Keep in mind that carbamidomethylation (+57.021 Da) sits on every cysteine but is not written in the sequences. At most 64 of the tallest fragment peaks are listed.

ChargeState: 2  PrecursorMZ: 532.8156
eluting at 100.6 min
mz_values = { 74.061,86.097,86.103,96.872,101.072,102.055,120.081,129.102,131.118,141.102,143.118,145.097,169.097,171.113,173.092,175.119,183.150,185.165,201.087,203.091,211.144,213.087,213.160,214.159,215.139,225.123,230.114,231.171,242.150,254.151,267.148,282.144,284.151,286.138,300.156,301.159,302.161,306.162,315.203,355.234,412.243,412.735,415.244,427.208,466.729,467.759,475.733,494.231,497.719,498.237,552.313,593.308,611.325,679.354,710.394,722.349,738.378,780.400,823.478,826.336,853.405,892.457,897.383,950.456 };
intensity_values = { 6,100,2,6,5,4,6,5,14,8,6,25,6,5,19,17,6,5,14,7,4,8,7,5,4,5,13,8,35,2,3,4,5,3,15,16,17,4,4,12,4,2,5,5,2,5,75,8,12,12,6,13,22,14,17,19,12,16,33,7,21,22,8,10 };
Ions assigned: 175.12 -> y1, 427.21 -> y3, 498.24 -> y4, 611.33 -> y5, 710.39 -> y6, 823.48 -> y7, 412.24 -> y7^2, 242.15 -> b2, 355.23 -> b3, 467.76 -> y8-NH3^2, 225.12 -> b2-NH3, 86.10 -> imm. L/I, 101.07 -> imm. Q
Possible peptides:
#1 LQLVLAHDR [0.99]
Mods: none | Elemental formula: C47H81N15O13 | Observed mass: 1063.617 Da | Residues the ladder does not order: L1-Q2, H7-D8

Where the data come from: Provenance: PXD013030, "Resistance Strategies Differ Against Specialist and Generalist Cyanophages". Sample details: organism: Synechococcus; treatment: cyanophage infection. Protease: trypsin. MS2 spectra: HCD, acquired on Q Exactive.